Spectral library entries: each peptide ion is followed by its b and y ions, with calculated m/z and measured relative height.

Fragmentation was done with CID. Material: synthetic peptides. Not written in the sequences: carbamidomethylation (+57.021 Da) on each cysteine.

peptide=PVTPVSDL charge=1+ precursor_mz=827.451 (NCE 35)
298.176	60	b3
334.161	40	y3
494.297	120	b5
530.282	999	y5
581.329	70	b6
631.330	370	y6
696.356	320	b7

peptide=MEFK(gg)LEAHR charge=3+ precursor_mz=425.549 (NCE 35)
156.593	10	y2^2
175.119	30	y1
192.111	20	y3^2
261.090	130	b2
312.178	40	y2
313.174	20	y5^2
382.194	40	b5^2
383.215	110	y3
408.159	50	b3
434.243	40	y6^2
446.715	20	b6^2
482.234	10	b7^2
507.778	999	y7^2
512.258	80	y4
550.763	170	b8^2
572.299	609	y8^2
625.342	40	y5
650.297	20	b4

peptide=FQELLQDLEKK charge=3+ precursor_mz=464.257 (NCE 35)
259.171	90	y4^2
275.208	70	y2
276.134	150	b2
404.250	20	y3
405.177	30	b3
437.256	50	y7^2
493.798	110	y8^2
517.334	20	y4
518.261	50	b4
558.319	999	y9^2
622.830	190	b10^2
631.345	40	b5
632.361	80	y5
760.420	30	y6
874.430	30	b7

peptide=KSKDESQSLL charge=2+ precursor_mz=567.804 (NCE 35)
216.134	90	b2
245.186	120	y2
332.218	40	y3
338.169	30	b6^2
344.229	50	b3
402.198	90	b7^2
445.714	80	b8^2
459.256	190	b4
460.277	50	y4
502.256	999	b9^2
503.756	60	y9^2
547.309	100	y5
588.299	160	b5
675.331	100	b6
676.351	70	y6
791.378	20	y7
803.389	280	b7
890.421	210	b8
919.473	50	y8
1003.505	50	b9
1006.505	210	y9

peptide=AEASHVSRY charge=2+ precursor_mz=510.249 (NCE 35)
182.081	39	y1
201.087	255	b2
248.611	20	b5^2
272.124	59	b3
331.174	353	y5^2
338.182	98	y2
359.156	39	b4
374.690	235	y6^2
410.209	999	y7^2
419.712	646	b8^2
425.214	490	y3
474.730	176	y8^2
496.215	176	b5
524.283	431	y4
595.283	255	b6
661.342	274	y5
682.315	98	b7
748.374	255	y6
819.411	274	y7
838.417	20	b8

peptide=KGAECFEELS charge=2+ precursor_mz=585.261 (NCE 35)
219.134	30	y2
348.177	10	y3
386.203	20	b4
476.197	170	b8^2
532.740	999	b9^2
546.234	20	b5
693.302	30	b6
822.345	60	b7
951.388	420	b8
1064.472	60	b9

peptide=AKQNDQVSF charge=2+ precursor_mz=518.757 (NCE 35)
166.086	250	y1
200.139	20	b2
253.118	649	y2
328.198	50	b3
343.167	10	b6^2
352.187	60	y3
392.701	80	b7^2
436.217	410	b8^2
442.241	20	b4
480.245	50	y4
483.238	20	y8^2
557.268	60	b5
595.272	20	y5
685.326	130	b6
709.315	50	y6
784.395	999	b7
837.374	10	y7
871.427	500	b8

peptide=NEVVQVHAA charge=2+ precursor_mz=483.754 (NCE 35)
161.092	50	y2
244.093	100	b2
298.151	50	y3
343.161	130	b3
397.219	30	y4
403.711	90	b7^2
426.732	20	y8^2
439.230	999	b8^2
442.230	50	b4
525.278	70	y5
624.346	180	y6
669.357	30	b6
723.415	170	y7
806.416	210	b7
877.453	40	b8

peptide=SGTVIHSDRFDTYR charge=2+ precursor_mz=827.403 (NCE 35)
338.182	20	y2
345.177	30	b4
439.230	619	y3
458.261	20	b5
550.778	20	b10^2
554.257	40	y4
595.320	90	b6
598.776	50	y9^2
608.291	20	b11^2
655.318	40	y10^2
658.815	30	b12^2
682.352	30	b7
701.325	130	y5
704.852	30	y11^2
740.347	40	b13^2
755.376	40	y12^2
783.887	40	y13^2
797.379	619	b8
857.426	320	y6
953.480	40	b9
972.453	20	y7
1059.485	20	y8
1100.548	30	b10
1196.544	20	y9
1215.575	999	b11
1316.623	20	b12
1408.697	10	y11
1479.686	100	b13